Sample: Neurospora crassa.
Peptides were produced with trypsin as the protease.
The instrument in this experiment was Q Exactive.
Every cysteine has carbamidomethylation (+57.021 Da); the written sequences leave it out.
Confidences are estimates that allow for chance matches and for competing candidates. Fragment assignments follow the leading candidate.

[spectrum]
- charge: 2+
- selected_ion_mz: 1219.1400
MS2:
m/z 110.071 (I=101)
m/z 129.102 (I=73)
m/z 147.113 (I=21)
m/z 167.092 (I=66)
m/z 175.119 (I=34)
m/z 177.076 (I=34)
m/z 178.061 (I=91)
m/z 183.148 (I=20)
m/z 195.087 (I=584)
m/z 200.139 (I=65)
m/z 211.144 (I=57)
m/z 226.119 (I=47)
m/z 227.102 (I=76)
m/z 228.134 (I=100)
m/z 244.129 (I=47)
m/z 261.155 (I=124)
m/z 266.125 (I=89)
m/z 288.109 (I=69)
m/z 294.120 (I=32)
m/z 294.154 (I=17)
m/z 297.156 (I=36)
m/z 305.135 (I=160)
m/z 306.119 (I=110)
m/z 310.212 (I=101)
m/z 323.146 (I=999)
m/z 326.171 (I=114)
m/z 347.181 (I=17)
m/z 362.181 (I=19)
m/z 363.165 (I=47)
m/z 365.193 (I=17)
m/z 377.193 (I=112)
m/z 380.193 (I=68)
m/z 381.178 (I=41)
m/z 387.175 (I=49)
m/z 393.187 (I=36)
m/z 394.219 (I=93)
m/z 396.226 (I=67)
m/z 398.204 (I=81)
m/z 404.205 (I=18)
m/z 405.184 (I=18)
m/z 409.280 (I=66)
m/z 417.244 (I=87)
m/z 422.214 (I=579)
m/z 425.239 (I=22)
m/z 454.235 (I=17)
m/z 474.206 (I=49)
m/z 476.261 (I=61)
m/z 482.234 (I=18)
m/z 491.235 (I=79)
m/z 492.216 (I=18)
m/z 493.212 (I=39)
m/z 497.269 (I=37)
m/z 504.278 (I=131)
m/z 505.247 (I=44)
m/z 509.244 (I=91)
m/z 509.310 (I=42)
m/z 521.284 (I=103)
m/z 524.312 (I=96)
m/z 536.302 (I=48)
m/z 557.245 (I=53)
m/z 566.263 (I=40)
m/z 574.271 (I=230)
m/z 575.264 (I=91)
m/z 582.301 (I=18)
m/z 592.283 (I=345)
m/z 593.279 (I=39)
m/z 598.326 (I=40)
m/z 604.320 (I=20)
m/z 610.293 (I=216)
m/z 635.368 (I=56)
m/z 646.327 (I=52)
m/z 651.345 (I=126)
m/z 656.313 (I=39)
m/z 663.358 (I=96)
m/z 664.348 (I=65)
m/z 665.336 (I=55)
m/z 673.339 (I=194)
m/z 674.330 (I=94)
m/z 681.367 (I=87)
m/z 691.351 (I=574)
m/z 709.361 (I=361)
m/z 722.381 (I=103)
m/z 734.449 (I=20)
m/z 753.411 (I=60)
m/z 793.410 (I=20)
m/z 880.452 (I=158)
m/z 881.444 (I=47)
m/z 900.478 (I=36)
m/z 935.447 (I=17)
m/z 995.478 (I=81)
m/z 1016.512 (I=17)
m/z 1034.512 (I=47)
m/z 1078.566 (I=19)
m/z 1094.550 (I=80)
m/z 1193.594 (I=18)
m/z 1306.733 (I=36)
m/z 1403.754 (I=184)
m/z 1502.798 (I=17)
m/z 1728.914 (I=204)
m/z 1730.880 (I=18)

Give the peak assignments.
147.113: y1 +K, 261.155: y2 +N, 417.244: y4 +GV, 504.278: y5 +S, 651.345: y6 +F, 722.381: y7 +A, 793.410: y8 +A, 880.452: y9 +S, 995.478: y10 +D, 1094.550: y11 +V, 1403.754: y14 +PLV, 1728.914: y17 +PEV, 195.087: b2 +GH, 323.146: b3 +Q, 422.214: b4 +V, 509.244: b5 +S, 610.293: b6 +T, 709.361: b7 +V, 935.447: b9 +PE, 1034.512: b10 +V, 129.102: y1-H2O, 244.129: y2-NH3, 177.076: b2-H2O, 305.135: b3-H2O, 306.119: b3-NH3, 404.205: b4-H2O, 405.184: b4-NH3, 491.235: b5-H2O, 492.216: b5-NH3, 592.283: b6-H2O, 691.351: b7-H2O, 1016.512: b10-H2O, 663.358: b13-H2O++, 167.092: a2, 394.219: a4, 582.301: a6, 681.367: a7, 183.148: int PL-CO, 200.139: int QV-CO, 211.144: int PL, 227.102: int PE, 228.134: int QV, 266.125: int HQ, 310.212: int VPL, 326.171: int VPE, 363.165: int AFSG, 365.193: int HQV, 409.280: int VPLV, 425.239: int VPEV, 110.071: imm H

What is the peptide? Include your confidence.
* GHQVSTVPEVPLVVDSAAFSGVNK, probability 0.99

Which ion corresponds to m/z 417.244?
The annotation at m/z 417.244 is y4, which stands for the last 4 residues (GVNK), charge 1+.

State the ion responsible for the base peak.
What appears at m/z 323.146 is b3, namely the first 3 residues (GHQ), charge 1+.